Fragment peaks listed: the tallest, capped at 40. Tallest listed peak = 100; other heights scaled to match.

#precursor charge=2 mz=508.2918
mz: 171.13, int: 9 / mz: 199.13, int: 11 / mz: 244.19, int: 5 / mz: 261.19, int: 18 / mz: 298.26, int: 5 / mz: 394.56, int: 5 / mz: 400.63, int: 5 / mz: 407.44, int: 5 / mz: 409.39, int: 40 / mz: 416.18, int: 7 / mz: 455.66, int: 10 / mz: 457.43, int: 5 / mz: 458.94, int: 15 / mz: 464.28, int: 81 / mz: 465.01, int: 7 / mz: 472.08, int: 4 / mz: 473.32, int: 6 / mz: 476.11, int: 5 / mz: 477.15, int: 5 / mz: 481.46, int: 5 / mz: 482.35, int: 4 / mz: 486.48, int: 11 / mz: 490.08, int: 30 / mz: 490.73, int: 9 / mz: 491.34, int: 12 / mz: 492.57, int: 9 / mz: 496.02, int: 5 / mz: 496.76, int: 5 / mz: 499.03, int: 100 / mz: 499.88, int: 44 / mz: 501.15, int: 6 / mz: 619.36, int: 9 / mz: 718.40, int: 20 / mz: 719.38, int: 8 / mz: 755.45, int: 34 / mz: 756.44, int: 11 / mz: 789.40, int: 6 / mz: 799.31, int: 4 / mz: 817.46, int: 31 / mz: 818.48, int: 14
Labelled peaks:
261.19,y(2) +NK
619.36,y(5) +DKD
718.40,y(6) +V
817.46,y(7) +V
409.39,y(7)++
458.94,y(8)++ +V
199.13,b(2) +VV
298.26,b(3) +V
755.45,b(7)
244.19,y(2)-NH3
171.13,a(2)
499.03,precursor-H2O++
719.38,y(6) M+1
756.44,b(7) M+1
818.48,y(7) M+1
Sequences that fit:
* VVVVDKDNK	99%
Molecular formula: C44H78N12O15
Calculated mass: 1014.5710 Da
Error: -1.9 ppm
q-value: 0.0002
Taxon: Magallana gigas
Neutral mass: 1014.569 Da

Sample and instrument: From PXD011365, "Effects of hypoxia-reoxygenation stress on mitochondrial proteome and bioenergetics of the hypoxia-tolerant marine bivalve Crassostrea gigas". Biological source: Magallana gigas. Sample details: material: gill mitochondria; extract: phosphoprotein-enriched mitochondrial proteins. The sample was digested using trypsin. MS2 resolution: low (0.5 m/z tolerance).